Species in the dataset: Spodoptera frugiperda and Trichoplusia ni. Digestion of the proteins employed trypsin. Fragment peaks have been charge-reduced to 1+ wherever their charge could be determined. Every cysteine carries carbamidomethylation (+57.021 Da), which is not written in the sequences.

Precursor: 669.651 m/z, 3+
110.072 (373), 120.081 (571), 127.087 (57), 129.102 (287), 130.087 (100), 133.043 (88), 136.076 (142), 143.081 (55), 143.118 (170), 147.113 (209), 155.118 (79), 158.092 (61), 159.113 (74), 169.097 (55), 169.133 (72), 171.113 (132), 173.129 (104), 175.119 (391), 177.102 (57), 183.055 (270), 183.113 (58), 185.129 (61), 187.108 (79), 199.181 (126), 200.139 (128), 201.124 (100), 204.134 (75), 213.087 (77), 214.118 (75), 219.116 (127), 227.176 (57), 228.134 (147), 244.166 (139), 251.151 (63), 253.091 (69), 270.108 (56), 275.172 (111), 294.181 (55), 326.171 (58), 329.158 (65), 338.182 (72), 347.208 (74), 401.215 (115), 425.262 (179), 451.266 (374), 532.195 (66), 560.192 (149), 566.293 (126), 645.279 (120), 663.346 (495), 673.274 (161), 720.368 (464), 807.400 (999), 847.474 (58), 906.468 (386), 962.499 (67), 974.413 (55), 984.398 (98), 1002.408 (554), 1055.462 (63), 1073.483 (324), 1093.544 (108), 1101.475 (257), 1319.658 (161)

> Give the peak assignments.
175.119 = y1, 338.182 = y2, 451.266 = y3, 566.293 = y4, 663.346 = y5, 720.368 = y6, 807.400 = y7, 906.468 = y8, 560.192 = b4, 673.274 = b5, 1002.408 = b10, 1101.475 = b11, 158.092 = y1-NH3, 984.398 = b10-H2O, 532.195 = a4, 645.279 = a5, 974.413 = a10, 1073.483 = a11, 143.118 = internal IG-CO, 159.113 = internal VS-CO, 169.097 = internal VS-H2O, 171.113 = internal IG, 187.108 = internal VS, 213.087 = internal PD, 214.118 = internal GGV, 251.151 = internal HI, 253.091 = internal DH, 270.108 = internal GPD, 326.171 = internal PDL, 110.072 = imm(H), 120.081 = imm(F), 133.043 = imm(C(cam)), 136.076 = imm(Y)

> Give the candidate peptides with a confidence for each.
FCDHIGTGGGVVSGPDLYR
Assignment confidence: secure

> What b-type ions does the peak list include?
b4, b5, b10 and b11.

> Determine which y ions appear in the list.
y1, y2, y3, y4, y5, y6, y7 and y8.